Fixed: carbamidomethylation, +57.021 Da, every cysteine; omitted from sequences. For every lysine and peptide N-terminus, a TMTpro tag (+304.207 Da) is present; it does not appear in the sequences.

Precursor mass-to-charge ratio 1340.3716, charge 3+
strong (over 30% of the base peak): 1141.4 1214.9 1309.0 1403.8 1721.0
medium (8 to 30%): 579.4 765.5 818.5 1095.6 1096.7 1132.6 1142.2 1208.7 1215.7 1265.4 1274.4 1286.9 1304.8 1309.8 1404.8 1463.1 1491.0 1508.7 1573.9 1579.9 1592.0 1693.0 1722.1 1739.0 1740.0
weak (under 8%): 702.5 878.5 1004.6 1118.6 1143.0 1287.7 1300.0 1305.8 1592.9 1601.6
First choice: IWDVSVNSVVSTFPM[Oxidation]GSTVLDQQLGCLWQK
Match confidence: 0.99
Backbone bonds with an ion: 15 of 29
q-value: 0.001
Protein match: WD repeat-containing protein 1 (WDR1, O75083)
Position in protein: 260-289
Organism: Homo sapiens
Observed mass: 4018.093 Da
Residues the ladder does not order: I1-V4, S5-V6, S8-V9, P14-V19, D21-Q23, G25-C26, Q29-K30
Fragment annotation:
y2 +QK: 579.4
y3 +W: 765.5
y4 +L: 878.5
y6 +GC: 1095.6
y7 +L: 1208.7
y10 +DQQ: 1579.9
y11 +L: 1693.0
y17 2+: 1141.4
y18 2+ +F: 1214.9
y19 2+ +T: 1265.4
y20 2+ +S: 1309.0
y24 2+: 1508.7
y26 2+ +SV: 1601.6
b4: 818.5
b6 +SV: 1004.6
b7 +N: 1118.6
b9 +SV: 1304.8
b10 +V: 1403.8
b11 +S: 1491.0
b12 +T: 1592.0
b13 +F: 1739.0
b24 2+: 1463.1
b28 2+: 1721.0
b12-H2O: 1573.9
y17-NH3 2+ or y17-H2O 2+: 1132.6
y6 13C: 1096.7
b9 13C: 1305.8
b10 13C: 1404.8
b12 13C: 1592.9
b13 13C: 1740.0

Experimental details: Sample from Homo sapiens. The sample: material: retina (macular punch inferior to fovea); mixed in multiplex: post-mortem interval 12 h and 18 h, 7 donors; fraction: high pH fraction 40% acetonitrile. Protein digestion was performed with trypsin. Which instrument and fragmentation? Orbitrap Eclipse and CID. Fragment tolerance: 0.5 m/z.